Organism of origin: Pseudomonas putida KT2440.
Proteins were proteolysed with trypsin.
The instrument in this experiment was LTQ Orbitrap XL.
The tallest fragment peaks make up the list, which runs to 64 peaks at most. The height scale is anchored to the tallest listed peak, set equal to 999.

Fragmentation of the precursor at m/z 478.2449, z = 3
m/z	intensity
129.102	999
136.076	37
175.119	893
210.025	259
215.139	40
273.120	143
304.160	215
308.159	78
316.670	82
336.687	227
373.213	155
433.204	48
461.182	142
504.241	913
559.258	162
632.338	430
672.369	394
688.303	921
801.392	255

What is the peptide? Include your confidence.
#1 SRWEEIKAEER (0.99)

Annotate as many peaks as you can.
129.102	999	?
136.076	37	?
175.119	893	y1
210.025	259	?
215.139	40	?
273.120	143	?
304.160	215	y2
308.159	78	y5-NH3 2+
316.670	82	y5 2+
336.687	227	?
373.213	155	y6 2+
433.204	48	y3
461.182	142	?
504.241	913	y4
559.258	162	b4
632.338	430	y5
672.369	394	?
688.303	921	b5
801.392	255	b6

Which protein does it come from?
Nucleoside triphosphate pyrophosphohydrolase (mazG, Q88MB7), residues 122 to 132.

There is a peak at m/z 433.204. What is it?
The identity of the m/z 433.204 peak is y3: the last 3 residues (EER), charge 1+.

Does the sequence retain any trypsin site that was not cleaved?
Yes; the enzyme missed 2, after R2 and K7.

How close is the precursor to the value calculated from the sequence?
The calculated m/z equals 478.2442; accordingly, the error equals +1.6 ppm.